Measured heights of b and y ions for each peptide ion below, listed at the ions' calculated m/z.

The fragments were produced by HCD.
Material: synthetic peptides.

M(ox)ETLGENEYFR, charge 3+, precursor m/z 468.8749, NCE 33
175.119 52 y1
243.129 5 y3(2+)
277.085 21 b2
322.187 100 y2
485.251 75 y3
491.217 4 b4
548.238 11 b5
614.293 30 y4
677.281 2 b6
728.336 24 y5
857.379 2 y6

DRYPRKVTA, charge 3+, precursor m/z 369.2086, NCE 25
191.103 38 y2
272.135 7 b2
336.214 3 y6(2+)
344.680 11 b5(2+)
408.727 64 b6(2+)
417.745 10 y7(2+)
435.199 9 b3
458.262 100 b7(2+)
495.796 8 y8(2+)
508.785 97 b8(2+)
688.353 2 b5

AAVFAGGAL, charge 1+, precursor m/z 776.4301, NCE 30
132.102 6 y1
143.081 2 b2
203.139 9 y2
242.150 71 b3
260.160 5 y3
317.182 15 y4
388.219 44 y5
389.218 63 b4
460.255 66 b5
517.277 42 b6
535.287 63 y6
574.298 85 b7
634.356 16 y7
645.336 100 b8

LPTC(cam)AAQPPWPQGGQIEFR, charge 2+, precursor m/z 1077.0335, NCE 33
175.119 6 y1
211.144 5 b2
312.192 4 b3
322.187 9 y2
451.230 3 y3
472.222 7 b4
516.267 4 y9(2+)
543.260 13 b5
564.314 3 y4
614.297 16 b6
692.373 1 y5
706.359 43 y12(2+)
742.355 28 b7
749.394 3 y6
806.416 8 y7
839.408 3 b8
934.474 1 y8
1031.527 49 y9
1122.540 1 b10
1217.606 4 y10
1314.659 18 y11
1411.712 100 y12
1539.770 5 y13
1610.807 5 y14
1681.844 1 y15

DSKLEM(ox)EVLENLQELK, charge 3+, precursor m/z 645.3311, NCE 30
147.113 18 y1
203.066 7 b2
260.197 15 y2
315.695 4 y5(2+)
331.161 5 b3
360.665 17 b6(2+)
389.239 15 y3
425.187 57 b7(2+)
437.237 3 y7(2+)
444.245 9 b4
474.721 18 b8(2+)
493.779 11 y8(2+)
517.298 31 y4
531.263 7 b9(2+)
543.314 2 y9(2+)
573.288 16 b5
595.784 3 b10(2+)
630.382 24 y5
652.806 3 b11(2+)
709.348 7 b12(2+)
720.323 22 b6
744.425 59 y6
837.898 2 b14(2+)
849.366 93 b7
866.464 2 y14(2+)
873.468 93 y7
948.434 52 b8
986.552 100 y8
1061.518 15 b9
1085.620 6 y9
1190.561 4 b10
1214.663 2 y10
1304.604 3 b11

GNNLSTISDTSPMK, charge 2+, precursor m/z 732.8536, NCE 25
147.113 3 y1
172.072 12 b2
286.115 28 b3
375.206 13 y3
399.199 24 b4
462.238 7 y4
486.231 5 b5
563.286 7 y5
587.278 2 b6
647.321 4 y12(2+)
678.313 8 y6
700.362 4 b7
765.345 42 y7
878.429 21 y8
979.477 31 y9
1066.509 100 y10
1179.593 11 y11
1293.635 5 y12

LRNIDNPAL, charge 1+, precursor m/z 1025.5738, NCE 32
270.192 4 b2
300.192 7 y3
384.235 4 b3
414.235 2 y4
497.319 2 b4
612.346 100 b5
726.389 21 b6
894.479 5 b8
912.490 31 y8

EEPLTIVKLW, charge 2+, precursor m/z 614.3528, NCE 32
205.097 28 y1
259.092 37 b2
318.181 31 y2
356.145 11 b3
446.276 42 y3
485.310 100 y8(2+)
545.345 37 y4
658.429 24 y5
759.476 94 y6
872.560 24 y7
969.613 27 y8

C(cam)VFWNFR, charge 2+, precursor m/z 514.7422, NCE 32
175.119 15 y1
260.106 27 b2
322.187 8 y2
407.175 6 b3
436.230 12 y3
622.310 32 y4
769.378 100 y5
868.446 6 y6